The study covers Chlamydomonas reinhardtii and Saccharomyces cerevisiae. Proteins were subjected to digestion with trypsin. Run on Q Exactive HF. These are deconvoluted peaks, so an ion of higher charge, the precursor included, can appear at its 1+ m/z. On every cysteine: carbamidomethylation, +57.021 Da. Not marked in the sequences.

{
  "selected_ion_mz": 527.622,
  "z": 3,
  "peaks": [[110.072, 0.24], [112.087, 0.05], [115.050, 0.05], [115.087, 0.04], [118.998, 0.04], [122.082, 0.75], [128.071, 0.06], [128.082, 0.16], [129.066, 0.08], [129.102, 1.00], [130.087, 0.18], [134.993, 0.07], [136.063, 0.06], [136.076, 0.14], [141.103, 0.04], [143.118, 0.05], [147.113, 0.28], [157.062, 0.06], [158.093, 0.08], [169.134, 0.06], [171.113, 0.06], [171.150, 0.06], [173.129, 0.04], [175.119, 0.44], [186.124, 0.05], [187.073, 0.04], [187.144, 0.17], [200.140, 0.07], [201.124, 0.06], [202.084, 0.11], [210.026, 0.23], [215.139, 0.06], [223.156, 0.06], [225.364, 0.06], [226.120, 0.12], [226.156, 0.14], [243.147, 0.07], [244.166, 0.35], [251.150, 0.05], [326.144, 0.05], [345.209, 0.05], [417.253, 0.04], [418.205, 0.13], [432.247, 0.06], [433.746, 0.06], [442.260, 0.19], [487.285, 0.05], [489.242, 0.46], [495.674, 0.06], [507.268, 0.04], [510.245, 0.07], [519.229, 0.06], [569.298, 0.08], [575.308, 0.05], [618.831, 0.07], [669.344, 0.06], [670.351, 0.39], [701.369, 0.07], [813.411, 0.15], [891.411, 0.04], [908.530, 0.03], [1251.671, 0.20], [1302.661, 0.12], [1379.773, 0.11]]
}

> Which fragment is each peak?
imm H	110.072
imm R-NH3	112.087
y1-H2O	129.102
y1-NH3	130.087
y1	147.113
b2	202.084
y2-H2O	226.156
y2	244.166
internal THS	326.144
y3	345.209
y4	432.247
y5	569.298
b10^2+	575.308
b11^2+	618.831
b12^2+	669.344
y6	670.351
b6	701.369
y11	1251.671
y12	1379.773

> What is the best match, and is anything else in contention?
1) SNKTRNPLTHSTPK, very high

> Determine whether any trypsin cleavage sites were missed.
No cut occurred after K3 and R5, so the count is 2.

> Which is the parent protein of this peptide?
Large ribosomal subunit protein eL8A (RPL8A, P17076, Saccharomyces cerevisiae), residues 19 to 32.

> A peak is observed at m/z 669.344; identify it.
The signal at m/z 669.344 is annotated b12^2+: the first 12 residues (SNKTRNPLTHST), charge 2+.

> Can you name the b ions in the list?
b2, b6, b10, b11 and b12.